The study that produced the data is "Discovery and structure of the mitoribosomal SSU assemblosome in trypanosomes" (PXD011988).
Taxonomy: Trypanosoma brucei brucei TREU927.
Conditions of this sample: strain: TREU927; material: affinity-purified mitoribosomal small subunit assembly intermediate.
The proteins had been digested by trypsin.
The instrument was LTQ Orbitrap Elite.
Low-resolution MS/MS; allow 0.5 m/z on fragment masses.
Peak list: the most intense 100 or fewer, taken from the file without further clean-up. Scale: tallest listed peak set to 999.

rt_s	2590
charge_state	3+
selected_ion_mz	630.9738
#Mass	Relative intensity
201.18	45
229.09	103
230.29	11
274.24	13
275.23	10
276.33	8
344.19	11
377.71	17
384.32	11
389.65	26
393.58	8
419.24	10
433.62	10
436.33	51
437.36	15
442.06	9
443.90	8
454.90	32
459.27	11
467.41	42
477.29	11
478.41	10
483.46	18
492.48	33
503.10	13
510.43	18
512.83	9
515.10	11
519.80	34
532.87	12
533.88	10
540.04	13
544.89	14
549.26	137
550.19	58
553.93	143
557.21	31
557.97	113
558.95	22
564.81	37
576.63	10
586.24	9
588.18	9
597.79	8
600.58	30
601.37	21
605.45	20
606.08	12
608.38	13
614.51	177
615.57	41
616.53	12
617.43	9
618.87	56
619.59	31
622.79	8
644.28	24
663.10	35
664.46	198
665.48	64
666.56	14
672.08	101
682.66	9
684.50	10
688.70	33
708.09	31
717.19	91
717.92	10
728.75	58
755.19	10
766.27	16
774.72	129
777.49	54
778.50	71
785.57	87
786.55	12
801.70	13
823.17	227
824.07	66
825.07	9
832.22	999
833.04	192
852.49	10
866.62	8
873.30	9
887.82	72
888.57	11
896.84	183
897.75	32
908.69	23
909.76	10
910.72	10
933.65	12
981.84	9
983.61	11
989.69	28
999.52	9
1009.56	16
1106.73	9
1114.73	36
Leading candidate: VEDDGRIPTMLDLC[Carbamidomethyl]TR - 0.99
Elemental formula: C77H131N23O28S2; Calculated mass: 1889.8975 Da; Cleavages seen: 11 of 15; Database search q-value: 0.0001; Protein: Uncharacterized protein (Tb11.55.0016, Q386Z1); Organism: Trypanosoma brucei; Observed mass: 1889.900 Da
Fragment matches:
y3	436.33
y5	664.46
y6	777.49
y7	908.69
y7^2	454.90
y9^2	553.93
y11^2	688.70
y12^2	717.19
y13^2	774.72
y14^2	832.22
y15^2	896.84
b2	229.09
b7	785.57
b9^2	492.48
b10	1114.73
b10^2	557.97
b11^2	614.51
b12^2	672.08
b13^2	728.75
y14-H2O^2	823.17
a2	201.18
y3 iso1	437.36
y5 iso1	665.48
b7 iso1	786.55
y7 iso1	909.76